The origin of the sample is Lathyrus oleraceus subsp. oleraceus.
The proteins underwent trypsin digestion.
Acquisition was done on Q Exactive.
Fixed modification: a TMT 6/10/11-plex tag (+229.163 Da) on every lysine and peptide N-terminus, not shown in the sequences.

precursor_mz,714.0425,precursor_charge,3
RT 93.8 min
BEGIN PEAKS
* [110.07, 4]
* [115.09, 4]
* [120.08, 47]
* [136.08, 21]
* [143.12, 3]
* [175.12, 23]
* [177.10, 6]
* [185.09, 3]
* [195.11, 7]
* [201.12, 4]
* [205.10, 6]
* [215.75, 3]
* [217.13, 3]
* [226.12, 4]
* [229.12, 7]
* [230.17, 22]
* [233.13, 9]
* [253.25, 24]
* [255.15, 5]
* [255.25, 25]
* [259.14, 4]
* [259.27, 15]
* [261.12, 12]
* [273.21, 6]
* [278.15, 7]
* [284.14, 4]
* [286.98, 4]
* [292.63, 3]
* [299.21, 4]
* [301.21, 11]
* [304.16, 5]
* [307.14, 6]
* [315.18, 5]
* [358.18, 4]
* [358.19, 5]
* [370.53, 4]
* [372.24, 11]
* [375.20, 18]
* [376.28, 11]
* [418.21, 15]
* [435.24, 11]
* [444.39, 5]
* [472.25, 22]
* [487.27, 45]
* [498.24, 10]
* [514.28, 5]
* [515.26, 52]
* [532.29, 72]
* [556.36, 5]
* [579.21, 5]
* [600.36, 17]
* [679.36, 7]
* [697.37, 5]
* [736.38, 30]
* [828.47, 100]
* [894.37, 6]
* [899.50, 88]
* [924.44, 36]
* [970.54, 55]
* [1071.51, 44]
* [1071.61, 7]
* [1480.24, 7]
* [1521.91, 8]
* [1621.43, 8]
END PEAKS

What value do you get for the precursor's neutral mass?
2139.106 Da, the result of (m/z minus 1.00728) times 3.

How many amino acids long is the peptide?
Peptide length = 18 residues.

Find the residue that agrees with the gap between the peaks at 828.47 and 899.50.
Gap: 71.03 | Match: alanine (A) | Residue mass: 71.04

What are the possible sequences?
AADLDIAAVFGMGFPPYR
Match confidence: 99%
Other possibilities: n/a

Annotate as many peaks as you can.
828.47 (b6); 899.50 (b7); 532.29 (y4); 970.54 (b8); 515.26 (y4-17); 120.08 (imm(F)); 487.27 (b3); 1071.51 (y9); 924.44 (y8); 736.38 (y6); 175.12 (y1); 230.17 (cleaved tag); 136.08 (imm(Y)); 375.20 (int AVFG); 600.36 (b4); 418.21 (y3-17); 261.12 (int PY); 372.24 (b2); 301.21 (b1); 435.24 (y3); 233.13 (int PY-28); 679.36 (y5); 229.12 (int DL); 195.11 (int PP); 177.10 (int FG-28); 273.21 (a1); 205.10 (int FG); 514.28 (y4-18); 697.37 (b5-18); 304.16 (int VFG); 358.18 (int PPY); 201.12 (int DL-28)